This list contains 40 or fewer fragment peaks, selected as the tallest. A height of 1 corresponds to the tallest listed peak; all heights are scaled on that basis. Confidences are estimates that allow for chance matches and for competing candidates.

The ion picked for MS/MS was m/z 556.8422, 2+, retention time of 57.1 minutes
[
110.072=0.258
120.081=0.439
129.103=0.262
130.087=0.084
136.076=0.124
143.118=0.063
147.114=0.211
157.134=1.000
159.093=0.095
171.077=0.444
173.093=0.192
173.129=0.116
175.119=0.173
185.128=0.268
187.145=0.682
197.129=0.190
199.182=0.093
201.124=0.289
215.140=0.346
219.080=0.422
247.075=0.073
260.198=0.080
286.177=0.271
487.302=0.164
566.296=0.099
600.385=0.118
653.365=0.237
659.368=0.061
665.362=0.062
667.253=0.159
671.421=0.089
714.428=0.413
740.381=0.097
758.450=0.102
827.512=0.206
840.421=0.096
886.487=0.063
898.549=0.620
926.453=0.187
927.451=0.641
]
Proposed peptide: TIAINLGGVVR (99%)
Modifications: none; Calculated monoisotopic mass: 1111.6713 Da; Matched intensity: 33%; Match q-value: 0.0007; Observed mass: 1111.670 Da
Fragment annotation: 175.119 = y1, 487.302 = y5, 600.385 = y6, 714.428 = y7, 827.512 = y8, 898.549 = y9, 215.140 = b2, 286.177 = b3, 197.129 = b2-H2O, 187.145 = a2

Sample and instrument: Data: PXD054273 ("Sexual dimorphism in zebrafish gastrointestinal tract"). Sample from Danio rerio. The sample: material: gastrointestinal tract. Proteins were subjected to digestion with trypsin. Acquisition: HCD on Q Exactive HF.